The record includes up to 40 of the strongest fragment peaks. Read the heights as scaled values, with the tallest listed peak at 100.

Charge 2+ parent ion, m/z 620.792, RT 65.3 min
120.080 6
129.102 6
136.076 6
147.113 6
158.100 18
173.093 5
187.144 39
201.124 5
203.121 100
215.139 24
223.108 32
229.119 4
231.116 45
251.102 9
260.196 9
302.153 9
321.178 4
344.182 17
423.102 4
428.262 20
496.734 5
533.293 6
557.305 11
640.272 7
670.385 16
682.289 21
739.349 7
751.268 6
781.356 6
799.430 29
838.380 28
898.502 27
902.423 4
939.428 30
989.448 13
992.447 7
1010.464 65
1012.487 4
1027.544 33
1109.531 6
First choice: MVATGVC[+45.9877]GTDIK (confidence 0.99)
Mods: methylthio (MMTS) blocking on C7 | Backbone bonds with an ion: 9 of 11 | Protein's organism: Rattus norvegicus | Measured neutral mass: 1239.569 Da
Assignments:
147.113 → y1
260.196 → y2
533.293 → y5
682.289 → y6
781.356 → y7
838.380 → y8
939.428 → y9
1010.464 → y10
1109.531 → y11
231.116 → b2
302.153 → b3
129.102 → y1-18
992.447 → y10-18
496.734 → y10-18(2+)
203.121 → a2
173.093 → internal-AT
201.124 → internal-DI-28
229.119 → internal-DI
423.102 → internal-C[+45.9877]GTD
Probably co-isolated: TLEVEIEPGVR [z=2] - b2 215.139, b3 344.182, y4 428.262, y5 557.305, y6 670.385, y7 799.430, y8 898.502, y9 1027.544

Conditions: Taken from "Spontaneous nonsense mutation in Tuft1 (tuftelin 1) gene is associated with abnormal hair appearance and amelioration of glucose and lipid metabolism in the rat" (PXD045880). Species of origin: Rattus norvegicus. The protease used was trypsin. The mass spectrometer used was Orbitrap Exploris 480, with HCD as the fragmentation method.